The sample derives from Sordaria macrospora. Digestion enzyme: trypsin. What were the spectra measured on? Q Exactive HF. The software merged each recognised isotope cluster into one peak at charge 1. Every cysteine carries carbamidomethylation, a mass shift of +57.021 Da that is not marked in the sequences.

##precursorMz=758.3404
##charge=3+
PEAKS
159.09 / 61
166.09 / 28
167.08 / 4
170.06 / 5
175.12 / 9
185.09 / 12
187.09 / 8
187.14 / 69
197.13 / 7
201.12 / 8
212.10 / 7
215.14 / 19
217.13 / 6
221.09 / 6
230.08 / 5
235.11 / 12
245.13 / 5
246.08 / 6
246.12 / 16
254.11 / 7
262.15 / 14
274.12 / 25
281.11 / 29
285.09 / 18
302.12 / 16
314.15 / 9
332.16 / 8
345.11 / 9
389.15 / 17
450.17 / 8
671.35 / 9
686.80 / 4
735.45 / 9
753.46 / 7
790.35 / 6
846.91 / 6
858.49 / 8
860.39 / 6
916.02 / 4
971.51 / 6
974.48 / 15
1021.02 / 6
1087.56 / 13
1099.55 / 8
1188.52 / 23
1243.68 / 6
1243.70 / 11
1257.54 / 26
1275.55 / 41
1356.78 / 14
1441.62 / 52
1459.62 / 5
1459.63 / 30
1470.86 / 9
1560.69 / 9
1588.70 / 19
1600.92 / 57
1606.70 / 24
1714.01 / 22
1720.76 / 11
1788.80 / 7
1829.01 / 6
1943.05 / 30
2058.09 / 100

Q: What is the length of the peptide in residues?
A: 19 residues long.

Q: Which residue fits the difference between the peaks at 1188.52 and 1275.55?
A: The distance between the peaks is 87.03, which fits the residue mass of serine (S), 87.03.

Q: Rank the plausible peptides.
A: KIEYHADDTDSPSFLSWDF (0.99)

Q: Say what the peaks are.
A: imm W 159.09, y1 166.09, y2 281.11, internal PSF-H2O 314.15, internal PSF 332.16, internal SWD 389.15, b5 671.35, b12++ 686.80, b15++ 860.39, b10 1188.52, b11-H2O 1257.54, b11 1275.55, b13-H2O 1441.62, b13 1459.63, b14-H2O 1588.70, b14 1606.70, b16-H2O 1788.80